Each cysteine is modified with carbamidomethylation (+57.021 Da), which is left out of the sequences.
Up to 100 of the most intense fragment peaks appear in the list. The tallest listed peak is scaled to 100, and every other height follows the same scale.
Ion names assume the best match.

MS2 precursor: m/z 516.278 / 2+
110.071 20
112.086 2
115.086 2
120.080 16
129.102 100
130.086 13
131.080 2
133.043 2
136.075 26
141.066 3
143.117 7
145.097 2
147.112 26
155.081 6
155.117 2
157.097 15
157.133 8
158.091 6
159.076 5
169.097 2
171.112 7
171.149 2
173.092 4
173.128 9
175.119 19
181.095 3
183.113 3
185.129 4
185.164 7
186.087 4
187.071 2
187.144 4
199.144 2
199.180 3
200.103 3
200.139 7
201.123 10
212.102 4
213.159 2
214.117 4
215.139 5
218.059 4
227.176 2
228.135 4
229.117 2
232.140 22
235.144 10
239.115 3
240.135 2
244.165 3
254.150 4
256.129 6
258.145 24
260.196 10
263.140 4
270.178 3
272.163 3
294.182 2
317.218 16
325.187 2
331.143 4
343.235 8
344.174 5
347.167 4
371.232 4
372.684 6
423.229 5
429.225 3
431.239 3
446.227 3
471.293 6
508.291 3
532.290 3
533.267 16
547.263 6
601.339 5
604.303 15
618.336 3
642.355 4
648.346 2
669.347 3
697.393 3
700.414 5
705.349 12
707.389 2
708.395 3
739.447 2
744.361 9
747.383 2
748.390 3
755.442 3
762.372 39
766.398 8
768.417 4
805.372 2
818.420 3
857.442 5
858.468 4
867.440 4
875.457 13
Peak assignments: [(175.119, "y1"), (232.140, "y2"), (347.167, "y3"), (533.267, "y5"), (604.303, "y6"), (705.349, "y7"), (762.372, "y8"), (875.457, "y9"), (157.097, "b2"), (270.178, "b3"), (857.442, "b10"), (158.091, "y1-NH3"), (344.174, "y7-H2O(2+)"), (744.361, "y8-H2O"), (372.684, "y8-H2O(2+)"), (429.225, "y9-H2O(2+)"), (129.102, "a2"), (240.135, "internal ASV-H2O"), (258.145, "internal ASV"), (112.086, "immonium R-NH3")]
Peptide matches:
1. GVLGTASVDGR (prob. 99%)
Mods: none
Calculated mass: 1030.5407 Da
Share of listed intensity explained: 43%
Backbone bonds with an ion: 8 of 10
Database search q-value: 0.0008
Neutral mass: 1030.541 Da
Order not shown by the fragments: G1-V2, S7-V8

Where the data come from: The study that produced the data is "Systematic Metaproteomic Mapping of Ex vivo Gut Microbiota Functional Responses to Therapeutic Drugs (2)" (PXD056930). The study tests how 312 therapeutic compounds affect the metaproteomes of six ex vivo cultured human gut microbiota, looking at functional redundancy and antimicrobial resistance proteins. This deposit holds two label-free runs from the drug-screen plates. The sample: organism: human gut metagenome; material: feces (ex vivo cultured gut microbiota). Enzymatic digestion was performed using trypsin. Peptides were fragmented with HCD and the spectra were recorded on Orbitrap Exploris 480.